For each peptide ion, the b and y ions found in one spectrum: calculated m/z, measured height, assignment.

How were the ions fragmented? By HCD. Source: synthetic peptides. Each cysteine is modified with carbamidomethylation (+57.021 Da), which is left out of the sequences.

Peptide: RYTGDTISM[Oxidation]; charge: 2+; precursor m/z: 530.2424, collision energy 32
166.0532	72	y1
253.0853	100	y2
320.1717	2	b2
366.1693	1	y3
421.2194	2	b3
447.7194	2	b8^2+
478.2408	2	b4
593.2678	40	b5
694.3155	63	b6
807.3995	48	b7
894.4316	21	b8

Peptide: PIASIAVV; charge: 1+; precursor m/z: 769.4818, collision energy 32
211.1441	53	b2
217.1547	5	y2
282.1812	94	b3
288.1918	2	y3
369.2133	100	b4
482.2973	29	b5
553.3344	83	b6
652.4028	18	b7

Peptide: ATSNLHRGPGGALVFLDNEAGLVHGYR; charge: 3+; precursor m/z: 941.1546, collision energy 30
175.1190	21	y1
266.6350	4	y4^2+
338.1823	4	y2
395.2037	33	y3
487.2511	8	b5
532.2626	42	y4
558.2833	8	y10^2+
560.2863	62	b12^2+
616.8284	100	b13^2+
631.3311	25	y5
666.3625	96	b14^2+
739.8968	62	b15^2+
744.4152	4	y6
745.8730	8	y13^2+
780.4111	12	b7
796.4388	17	b16^2+
801.4366	42	y7
837.4326	12	b8
853.9523	29	b17^2+
872.4737	54	y8
910.9738	12	b18^2+
975.4951	29	b19^2+
1001.5163	21	y9
1011.0136	12	b20^2+
1039.5243	12	b21^2+
1115.5592	33	y10
1119.5654	12	b12
1145.6006	4	b23^2+
1168.1063	4	y22^2+
1230.5862	50	y11
1331.7179	17	b14
1343.6703	25	y12
1490.7386	25	y13

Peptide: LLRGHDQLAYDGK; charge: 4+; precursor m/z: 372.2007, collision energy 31
147.1128	14	y1
204.1343	39	y2
241.6159	1	y4^2+
289.1821	4	b5^2+
319.1612	29	y3
346.6956	25	b6^2+
410.7249	100	b7^2+
467.2669	15	b8^2+
482.2245	24	y4
502.7854	3	b9^2+
553.2617	6	y5
577.3569	6	b5
692.3839	24	b6
820.4424	8	b7

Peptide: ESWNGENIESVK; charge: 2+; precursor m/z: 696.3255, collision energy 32
147.1128	38	y1
217.0819	15	b2
246.1812	15	y2
333.2133	60	y3
403.1612	4	b3
462.2558	56	y4
495.2485	1	y9^2+
517.2042	2	b4
574.2256	2	b5
575.3399	23	y5
588.2882	2	y10^2+
689.3828	49	y6
818.4254	20	y7
875.4469	100	y8
930.3952	1	b8
989.4898	81	y9
1175.5691	12	y10
1262.6012	1	y11

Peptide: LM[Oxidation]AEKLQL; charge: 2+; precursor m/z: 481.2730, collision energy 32
132.1019	30	y1
260.1605	14	y2
261.1267	57	b2
332.1638	16	b3
351.6964	2	b6^2+
373.2445	9	y3
415.7257	5	b7^2+
424.7310	20	y7^2+
461.2065	23	b4
501.3395	31	y4
589.3014	24	b5
630.3821	22	y5
701.4192	100	y6
830.4440	7	b7
848.4546	40	y7

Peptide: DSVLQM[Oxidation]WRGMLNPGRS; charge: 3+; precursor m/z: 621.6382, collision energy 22
106.0499	4	y1
203.0663	10	b2
208.6162	2	y4^2+
265.6377	2	y5^2+
302.1347	22	b3
322.1797	1	y6^2+
415.2187	12	b4
416.2252	13	y4
494.2613	10	y9^2+
516.7502	8	b8^2+
530.2681	10	y5
545.2609	3	b9^2+
587.3009	25	y10^2+
610.7812	4	b10^2+
643.3522	7	y6
660.8186	33	y11^2+
667.3232	6	b11^2+
724.3447	4	b12^2+
724.8479	83	y12^2+
772.8710	2	b13^2+
781.3900	100	y13^2+
830.9241	22	y14^2+
831.4141	26	y8
876.3920	1	b7
879.4323	4	b15^2+

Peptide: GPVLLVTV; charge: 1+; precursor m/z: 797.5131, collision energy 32
155.0815	21	b2
219.1339	16	y2
254.1499	76	b3
318.2024	4	y3
367.2340	95	b4
480.3181	100	b5
579.3865	40	b6
680.4341	9	b7